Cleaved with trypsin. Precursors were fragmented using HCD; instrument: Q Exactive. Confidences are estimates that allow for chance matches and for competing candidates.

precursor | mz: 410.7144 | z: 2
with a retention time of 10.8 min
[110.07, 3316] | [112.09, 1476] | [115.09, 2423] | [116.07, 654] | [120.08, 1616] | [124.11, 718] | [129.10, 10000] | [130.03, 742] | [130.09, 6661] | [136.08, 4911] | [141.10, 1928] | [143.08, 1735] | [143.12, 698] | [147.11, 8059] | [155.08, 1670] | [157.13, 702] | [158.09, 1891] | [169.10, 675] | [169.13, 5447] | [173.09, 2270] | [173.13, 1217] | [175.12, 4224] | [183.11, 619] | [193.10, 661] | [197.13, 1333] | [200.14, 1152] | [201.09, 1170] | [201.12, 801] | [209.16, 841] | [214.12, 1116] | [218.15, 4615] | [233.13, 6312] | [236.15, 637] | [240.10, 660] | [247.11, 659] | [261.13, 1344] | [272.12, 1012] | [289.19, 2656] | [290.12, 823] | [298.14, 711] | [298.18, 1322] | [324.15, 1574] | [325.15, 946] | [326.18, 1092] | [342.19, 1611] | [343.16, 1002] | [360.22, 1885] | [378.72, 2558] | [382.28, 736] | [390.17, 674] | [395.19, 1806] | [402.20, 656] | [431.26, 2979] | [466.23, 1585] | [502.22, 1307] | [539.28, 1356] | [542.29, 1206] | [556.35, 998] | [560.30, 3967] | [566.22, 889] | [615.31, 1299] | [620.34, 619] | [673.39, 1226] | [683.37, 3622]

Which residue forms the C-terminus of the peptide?
Lysine (K)

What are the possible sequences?
* M(+15.99)LEAAAAK - 0.99

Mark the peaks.
y1-H2O = 129.10, y1 = 147.11, y1-NH3 = 130.09, a2 = 233.13, y2 = 218.15, y6 = 560.30, y5 = 431.26, y3 = 289.19, precursor-CH4SO²⁺ = 378.72, y4 = 360.22, b6-CH4SO = 539.28, b2 = 261.13, b2-CH4SO = 197.13, y7 = 673.39, y6-H2O = 542.29, y2-H2O = 200.14, internal AAA = 214.12, internal EAA = 272.12, internal EAAA = 343.16, y2-NH3 = 201.12, b3 = 390.17, precursor-NH3²⁺ = 402.20

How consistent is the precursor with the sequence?
By calculation the m/z is 410.7153, which means an error of -2.2 ppm.

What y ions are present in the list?
y1, y2, y3, y4, y5, y6 and y7.

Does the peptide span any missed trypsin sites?
No, none.